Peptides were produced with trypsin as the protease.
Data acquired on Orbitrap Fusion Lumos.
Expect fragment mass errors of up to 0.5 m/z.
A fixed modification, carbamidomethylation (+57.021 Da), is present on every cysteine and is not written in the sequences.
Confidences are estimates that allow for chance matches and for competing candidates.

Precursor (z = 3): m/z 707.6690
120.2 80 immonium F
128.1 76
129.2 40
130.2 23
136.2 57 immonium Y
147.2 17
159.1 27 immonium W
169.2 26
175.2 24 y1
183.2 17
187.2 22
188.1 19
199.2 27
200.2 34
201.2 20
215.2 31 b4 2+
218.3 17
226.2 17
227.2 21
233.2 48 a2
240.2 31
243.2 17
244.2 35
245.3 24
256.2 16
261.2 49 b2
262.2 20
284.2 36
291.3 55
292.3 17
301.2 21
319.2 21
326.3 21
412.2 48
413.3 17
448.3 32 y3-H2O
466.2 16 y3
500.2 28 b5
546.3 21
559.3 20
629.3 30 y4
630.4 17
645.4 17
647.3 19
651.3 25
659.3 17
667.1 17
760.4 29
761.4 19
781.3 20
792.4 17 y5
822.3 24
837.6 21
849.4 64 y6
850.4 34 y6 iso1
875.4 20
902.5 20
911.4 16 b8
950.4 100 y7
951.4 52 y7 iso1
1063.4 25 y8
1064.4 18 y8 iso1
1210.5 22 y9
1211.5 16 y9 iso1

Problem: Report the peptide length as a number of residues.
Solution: Peptide length = 17 residues.

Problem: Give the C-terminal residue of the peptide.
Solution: It is arginine (R).

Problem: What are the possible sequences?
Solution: MEPAAPWQFITGYYQYR
Posterior probability: 99%
Close rivals: none found